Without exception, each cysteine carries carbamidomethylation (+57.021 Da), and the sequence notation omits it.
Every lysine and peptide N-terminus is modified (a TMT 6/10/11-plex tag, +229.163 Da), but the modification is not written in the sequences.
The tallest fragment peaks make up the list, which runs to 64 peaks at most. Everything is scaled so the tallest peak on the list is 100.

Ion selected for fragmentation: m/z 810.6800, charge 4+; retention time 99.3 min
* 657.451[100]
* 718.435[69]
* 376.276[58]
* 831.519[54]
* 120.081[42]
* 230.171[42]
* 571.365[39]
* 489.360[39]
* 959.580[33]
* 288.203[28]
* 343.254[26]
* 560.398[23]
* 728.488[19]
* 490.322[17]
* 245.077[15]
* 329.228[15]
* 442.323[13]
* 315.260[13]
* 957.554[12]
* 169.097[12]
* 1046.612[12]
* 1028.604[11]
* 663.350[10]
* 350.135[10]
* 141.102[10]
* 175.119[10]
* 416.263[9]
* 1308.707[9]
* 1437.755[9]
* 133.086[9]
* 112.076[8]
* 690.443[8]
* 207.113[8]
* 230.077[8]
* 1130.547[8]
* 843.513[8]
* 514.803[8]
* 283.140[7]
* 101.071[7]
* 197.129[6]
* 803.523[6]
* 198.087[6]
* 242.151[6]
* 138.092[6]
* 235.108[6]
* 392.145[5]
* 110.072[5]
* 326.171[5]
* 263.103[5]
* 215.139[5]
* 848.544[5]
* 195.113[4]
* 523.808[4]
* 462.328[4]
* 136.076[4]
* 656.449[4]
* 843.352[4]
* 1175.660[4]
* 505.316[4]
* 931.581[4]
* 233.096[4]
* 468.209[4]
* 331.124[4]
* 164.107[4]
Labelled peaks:
  101.07 Imm-Q
  120.08 Imm-F
  141.10 int AP-CO
  169.10 int AP
  197.13 int IT-H2O
  207.11 int SF-CO
  215.14 int IT
  230.08 int ND
  230.17 cleaved tag
  233.10 int MT
  235.11 int SF
  242.15 int LQ
  245.08 int DE
  263.10 int FD
  315.26 a1+
  329.23 y4++
  331.12 int TGDG
  343.25 b1+
  350.14 int SFD
  376.28 y1+
  392.15 int FDE
  442.32 b2+
  489.36 y2+
  560.40 y3+
  571.37 b3+
  657.45 y4+
  690.44 a4+
  718.44 b4+
  728.49 y5+
  803.52 a5+
  831.52 b5+
  843.51 y6+
  931.58 a6+
  957.55 y7+
  959.58 b6+
  1028.60 b7-H2O+
  1046.61 b7+
  1175.66 b8-H2O+
  1308.71 b9+
  1437.76 b10+
Possible identities:
- IVEFLQSFDEITAMTGDGVNDAPALK, probability 99%
Calculated monoisotopic mass: 3238.6837 Da
Precursor mass error: +2.2 ppm
Matched intensity: 81%
Cleavages seen: 16 of 25
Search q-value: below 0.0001
Source protein: Sarcoplasmic/endoplasmic reticulum calcium ATPase 2 (Atp2a2, O55143)
Location: 686-711
Species: Mus musculus
Order taken from the database: F8-D9, I11-V19

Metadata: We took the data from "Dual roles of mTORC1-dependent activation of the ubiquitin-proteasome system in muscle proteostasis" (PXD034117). This one is from Mus musculus. Sample conditions: material: skeletal muscle. The protease used was trypsin. Source instrument: Q Exactive HF.